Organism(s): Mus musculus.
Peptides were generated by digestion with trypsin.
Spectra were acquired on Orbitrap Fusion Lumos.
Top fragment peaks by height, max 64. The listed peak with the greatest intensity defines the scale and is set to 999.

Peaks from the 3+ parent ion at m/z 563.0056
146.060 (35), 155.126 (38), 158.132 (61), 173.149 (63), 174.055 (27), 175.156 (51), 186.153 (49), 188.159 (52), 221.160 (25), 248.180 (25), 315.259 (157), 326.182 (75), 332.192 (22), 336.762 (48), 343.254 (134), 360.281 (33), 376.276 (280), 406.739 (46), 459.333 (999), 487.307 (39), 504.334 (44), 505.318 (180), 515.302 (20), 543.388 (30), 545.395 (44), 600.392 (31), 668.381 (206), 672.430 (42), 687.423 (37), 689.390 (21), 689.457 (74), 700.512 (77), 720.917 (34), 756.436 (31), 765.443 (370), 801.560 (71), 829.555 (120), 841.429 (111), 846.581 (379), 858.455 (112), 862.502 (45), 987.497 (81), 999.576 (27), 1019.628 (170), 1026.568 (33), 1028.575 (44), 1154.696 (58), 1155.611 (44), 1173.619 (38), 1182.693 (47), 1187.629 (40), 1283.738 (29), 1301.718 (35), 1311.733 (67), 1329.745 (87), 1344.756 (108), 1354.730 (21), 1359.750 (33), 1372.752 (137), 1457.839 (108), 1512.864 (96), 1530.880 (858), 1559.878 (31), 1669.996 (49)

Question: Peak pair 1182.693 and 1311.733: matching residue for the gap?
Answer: The residue mass of glutamate (E) is 129.043, which matches the gap of 129.040.

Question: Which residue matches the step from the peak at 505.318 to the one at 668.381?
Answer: The spacing of 163.063 matches tyrosine (Y), whose residue mass is 163.063.

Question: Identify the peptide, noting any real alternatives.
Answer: [+229.1629]-IK[+229.1629]EW[+3.9949]YEK[+229.1629] 0.90

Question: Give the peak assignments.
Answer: 315.259 a1, 326.182 y3-NH3^2, 343.254 b1, 376.276 y1, 487.307 y2-H2O, 505.318 y2, 668.381 y3, 700.512 b2, 801.560 a3, 829.555 b3, 841.429 y4-NH3, 858.455 y4, 987.497 y5, 1019.628 b4, 1154.696 a5, 1182.693 b5, 1283.738 a6, 1311.733 b6, 1344.756 y6

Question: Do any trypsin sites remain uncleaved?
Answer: 1 in total, after K2.